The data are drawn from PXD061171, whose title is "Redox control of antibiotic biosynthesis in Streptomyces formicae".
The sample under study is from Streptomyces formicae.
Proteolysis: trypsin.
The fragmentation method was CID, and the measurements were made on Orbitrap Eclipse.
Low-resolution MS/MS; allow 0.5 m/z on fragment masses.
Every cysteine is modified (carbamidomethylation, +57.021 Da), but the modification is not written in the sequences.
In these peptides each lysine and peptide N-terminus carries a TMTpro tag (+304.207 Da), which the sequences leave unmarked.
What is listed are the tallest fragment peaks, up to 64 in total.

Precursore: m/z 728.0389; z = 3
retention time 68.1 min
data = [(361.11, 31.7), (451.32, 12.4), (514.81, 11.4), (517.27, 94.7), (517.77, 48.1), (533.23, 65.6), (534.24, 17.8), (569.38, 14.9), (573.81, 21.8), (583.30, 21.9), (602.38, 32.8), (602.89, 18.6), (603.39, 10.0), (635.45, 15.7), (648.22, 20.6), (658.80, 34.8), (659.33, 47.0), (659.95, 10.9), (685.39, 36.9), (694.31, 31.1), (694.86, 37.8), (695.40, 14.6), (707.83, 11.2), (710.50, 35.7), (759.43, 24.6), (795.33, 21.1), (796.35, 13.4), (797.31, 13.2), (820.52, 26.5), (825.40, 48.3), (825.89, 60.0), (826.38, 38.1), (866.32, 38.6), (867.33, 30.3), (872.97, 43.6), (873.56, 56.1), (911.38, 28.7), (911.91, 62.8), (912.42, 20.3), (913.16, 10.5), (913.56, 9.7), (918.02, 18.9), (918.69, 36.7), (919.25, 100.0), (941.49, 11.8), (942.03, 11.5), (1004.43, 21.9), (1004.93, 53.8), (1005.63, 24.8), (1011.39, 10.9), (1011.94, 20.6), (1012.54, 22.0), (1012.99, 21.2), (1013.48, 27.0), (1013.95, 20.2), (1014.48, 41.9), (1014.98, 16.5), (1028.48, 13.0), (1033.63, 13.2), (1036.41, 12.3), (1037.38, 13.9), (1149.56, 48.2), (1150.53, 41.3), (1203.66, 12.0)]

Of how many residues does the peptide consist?
Peptide length = 18 residues.

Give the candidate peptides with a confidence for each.
- VRAESADLGIAFDGDADR, 99%

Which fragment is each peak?
361.11 [y3]; 517.27 [b7^2+]; 533.23 [y5]; 534.24 [y5 isotope]; 573.81 [b8^2+]; 602.38 [b9^2+]; 648.22 [y6]; 658.80 [b10^2+]; 694.86 [b11^2+]; 795.33 [y7]; 796.35 [y7 isotope]; 825.89 [b13^2+]; 866.32 [y8]; 911.91 [b15^2+]; 1004.93 [b17^2+]; 1033.63 [b7]; 1036.41 [y10]; 1149.56 [y11]; 1150.53 [y11 isotope]; 1203.66 [b9]

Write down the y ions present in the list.
y3, y5, y6, y7, y8, y10 and y11.